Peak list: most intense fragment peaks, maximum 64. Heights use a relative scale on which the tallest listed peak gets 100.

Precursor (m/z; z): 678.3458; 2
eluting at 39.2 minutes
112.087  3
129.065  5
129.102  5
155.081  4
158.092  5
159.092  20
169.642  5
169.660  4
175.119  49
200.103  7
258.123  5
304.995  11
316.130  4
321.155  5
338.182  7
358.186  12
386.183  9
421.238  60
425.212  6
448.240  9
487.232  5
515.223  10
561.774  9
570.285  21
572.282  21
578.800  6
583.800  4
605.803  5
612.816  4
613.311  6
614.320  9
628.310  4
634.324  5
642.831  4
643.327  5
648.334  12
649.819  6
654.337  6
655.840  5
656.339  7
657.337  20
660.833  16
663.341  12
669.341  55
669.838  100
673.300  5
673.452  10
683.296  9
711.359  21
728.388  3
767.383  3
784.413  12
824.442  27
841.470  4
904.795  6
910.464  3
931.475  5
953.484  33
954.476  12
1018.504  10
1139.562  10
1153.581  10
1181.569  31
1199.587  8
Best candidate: AGAWELRFSYR
Chance of being right: 0.99
Elemental formula: C63H90N18O16 | Monoisotopic mass: 1354.6782 Da | Backbone bonds with an ion: 10 of 10 | Order not fixed by the main ion series: none
What each peak is:
| m/z | ion |
|---|---|
| 112.087 | immonium R-NH3 |
| 129.065 | b2 |
| 158.092 | y1-NH3 |
| 159.092 | immonium W |
| 175.119 | y1 |
| 200.103 | b3 |
| 258.123 | internal AW |
| 316.130 | internal WE |
| 321.155 | y2-NH3 |
| 338.182 | y2 |
| 358.186 | a4 |
| 386.183 | b4 |
| 421.238 | y6^2+ |
| 425.212 | y3 |
| 487.232 | a5 |
| 515.223 | b5 |
| 570.285 | y8-NH3^2+ |
| 572.282 | y4 |
| 578.800 | y8^2+ |
| 605.803 | y9-NH3^2+ |
| 614.320 | y9^2+ |
| 628.310 | b6 |
| 634.324 | y10-NH3^2+ |
| 642.831 | y10^2+ |
| 643.327 | y10^2+ isotope |
| 669.341 | precursor-H2O^2+ |
| 669.838 | precursor-NH3^2+ |
| 711.359 | y5-NH3 |
| 728.388 | y5 |
| 767.383 | b7-NH3 |
| 784.413 | b7 |
| 824.442 | y6-NH3 |
| 841.470 | y6 |
| 931.475 | b8 |
| 953.484 | y7-NH3 |
| 1018.504 | b9 |
| 1139.562 | y8-NH3 |
| 1153.581 | a10 |
| 1181.569 | b10 |

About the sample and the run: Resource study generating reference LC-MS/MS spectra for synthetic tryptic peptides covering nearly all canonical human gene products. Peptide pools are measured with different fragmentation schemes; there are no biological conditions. The spectra were recorded with HCD fragmentation. The sample consists of synthetic peptides.